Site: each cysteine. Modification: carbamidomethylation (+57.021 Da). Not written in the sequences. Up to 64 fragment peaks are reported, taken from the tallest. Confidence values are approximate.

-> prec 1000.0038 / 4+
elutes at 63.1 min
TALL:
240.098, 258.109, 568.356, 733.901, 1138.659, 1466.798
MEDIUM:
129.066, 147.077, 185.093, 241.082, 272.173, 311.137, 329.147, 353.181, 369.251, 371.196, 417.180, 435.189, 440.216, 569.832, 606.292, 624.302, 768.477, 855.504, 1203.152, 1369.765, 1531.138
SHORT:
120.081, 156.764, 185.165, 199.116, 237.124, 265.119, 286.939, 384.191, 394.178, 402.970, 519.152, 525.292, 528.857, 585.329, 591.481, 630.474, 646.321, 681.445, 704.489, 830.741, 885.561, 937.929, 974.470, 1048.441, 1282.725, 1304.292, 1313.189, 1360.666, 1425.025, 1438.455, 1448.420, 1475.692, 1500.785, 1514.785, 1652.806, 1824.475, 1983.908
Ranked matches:
1) EQLSTTYFTSGETFGQEKPASQLPSGSPSVSSLPAKPR, 90%
Theoretical neutral mass: 3995.9753 Da
Bond coverage: 12 of 37
Protein: Protein piccolo (PCLO, Q9Y6V0)
Position in protein: 2354-2391
Neutral mass: 3995.986 Da
Residues the ladder does not order: E1-Q2, S4-F14, G15-L23, G26-S27, P28-V30, P34-K36, P37-R38
What each peak is: F immonium at 120.081, int PS at 185.093, int TY-CO at 237.124, b2-H2O+ at 240.098, b2-NH3+ at 241.082, b2+ at 258.109, int TY at 265.119, y2+ at 272.173, int YF at 311.137, int PSGS at 329.147, b3-H2O+ at 353.181, b3+ at 371.196, int PASQ at 384.191, int GETF at 435.189, b4-H2O+ at 440.216, y5+ at 568.356, y11++ at 569.832, y6+ at 681.445, y15++ at 733.901, y7+ at 768.477, y8+ at 855.504, y11+ at 1138.659, y24++ at 1203.152, y13+ at 1282.725, y14+ at 1369.765, y15+ at 1466.798

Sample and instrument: Sample source (organism): Homo sapiens. Conditions of this sample: clinical group: histologically normal; time: adult; material: frontal cortex; extract: basic reversed-phase peptide fractionation; method: basic reversed-phase fractionation, LTQ Orbitrap Elite; fraction: 11. The digestion used trypsin. Fragmented by HCD.